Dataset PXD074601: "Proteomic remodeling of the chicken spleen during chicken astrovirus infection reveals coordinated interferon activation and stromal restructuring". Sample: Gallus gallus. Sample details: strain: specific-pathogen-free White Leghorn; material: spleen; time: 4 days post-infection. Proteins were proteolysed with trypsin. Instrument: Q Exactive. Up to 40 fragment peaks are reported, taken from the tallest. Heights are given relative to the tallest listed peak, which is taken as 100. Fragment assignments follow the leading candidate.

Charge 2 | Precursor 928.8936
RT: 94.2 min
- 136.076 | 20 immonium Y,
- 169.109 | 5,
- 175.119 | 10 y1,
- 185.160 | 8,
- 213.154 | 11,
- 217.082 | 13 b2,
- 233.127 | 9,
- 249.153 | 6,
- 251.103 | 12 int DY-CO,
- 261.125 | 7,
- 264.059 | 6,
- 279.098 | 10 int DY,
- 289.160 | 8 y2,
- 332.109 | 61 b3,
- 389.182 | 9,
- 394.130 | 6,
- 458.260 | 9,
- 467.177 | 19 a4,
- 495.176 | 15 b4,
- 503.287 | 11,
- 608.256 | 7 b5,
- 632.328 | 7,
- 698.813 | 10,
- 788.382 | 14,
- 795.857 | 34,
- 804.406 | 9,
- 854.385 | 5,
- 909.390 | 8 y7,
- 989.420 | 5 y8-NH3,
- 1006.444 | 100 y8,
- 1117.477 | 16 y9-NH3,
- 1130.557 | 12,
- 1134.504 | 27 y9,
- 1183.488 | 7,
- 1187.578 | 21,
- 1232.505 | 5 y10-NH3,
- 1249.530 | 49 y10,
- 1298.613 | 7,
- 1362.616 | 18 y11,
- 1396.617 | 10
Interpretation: TDDYLDQPC(mmts)QETINR
ID confidence: very high, 99%
Also possible: none
PTMs: methylthio (MMTS) blocking on C9
Formula: C75H117N21O30S2
Error: +0.5 ppm
Bonds covered: 9 of 14
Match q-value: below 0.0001
Residues whose order the peaks leave open: T1-D2, C9-I13